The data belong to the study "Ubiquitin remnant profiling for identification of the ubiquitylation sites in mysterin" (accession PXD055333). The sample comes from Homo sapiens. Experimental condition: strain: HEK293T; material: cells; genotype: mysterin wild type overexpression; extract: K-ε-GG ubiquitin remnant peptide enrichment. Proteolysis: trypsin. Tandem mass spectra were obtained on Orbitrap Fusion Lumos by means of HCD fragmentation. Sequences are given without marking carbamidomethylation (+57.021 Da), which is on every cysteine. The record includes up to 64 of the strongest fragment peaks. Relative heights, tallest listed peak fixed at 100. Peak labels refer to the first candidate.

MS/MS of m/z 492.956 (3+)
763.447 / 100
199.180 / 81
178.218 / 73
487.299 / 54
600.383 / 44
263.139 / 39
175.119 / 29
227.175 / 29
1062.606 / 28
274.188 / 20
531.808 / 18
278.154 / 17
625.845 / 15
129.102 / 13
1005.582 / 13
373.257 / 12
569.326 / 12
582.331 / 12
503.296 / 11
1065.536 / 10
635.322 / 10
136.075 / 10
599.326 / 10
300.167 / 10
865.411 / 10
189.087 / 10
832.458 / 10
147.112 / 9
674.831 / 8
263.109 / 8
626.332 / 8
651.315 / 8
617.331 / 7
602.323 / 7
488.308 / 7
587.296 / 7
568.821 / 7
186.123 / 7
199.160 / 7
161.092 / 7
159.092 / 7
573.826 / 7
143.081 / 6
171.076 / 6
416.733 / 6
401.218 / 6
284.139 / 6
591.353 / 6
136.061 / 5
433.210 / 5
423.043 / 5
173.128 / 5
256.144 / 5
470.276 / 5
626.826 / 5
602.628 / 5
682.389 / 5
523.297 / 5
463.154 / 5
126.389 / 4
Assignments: 175.12 y1, 274.19 y2, 373.26 y3, 487.30 y4, 600.38 y5, 763.45 y6, 1005.58 y7, 503.30 y7++, 1062.61 y8, 531.81 y8++, 582.33 y9++, 625.85 y10++, 682.39 y11++, 227.18 b2, 470.28 y4-NH3, 523.30 y8-NH3++, 617.33 y10-NH3++, 199.18 a2, 161.09 int ST-CO, 171.08 int ST-H2O, 189.09 int ST, 300.17 int GK(gg), 401.22 int TGK(gg), 136.08 Imm-Y
Assignment: ILSTGK(gg)YLNVVR, probability 99%
Modified residues: a diglycine remnant of ubiquitin on K6; Monoisotopic mass: 1475.8460 Da; Share of listed intensity explained: 59%; Cleavages seen: 11 of 11; Source protein: Gamma-tubulin complex component 2 (TUBGCP2, Q9BSJ2); Location: 450-461; Neutral mass: 1475.846 Da; Order taken from the database: none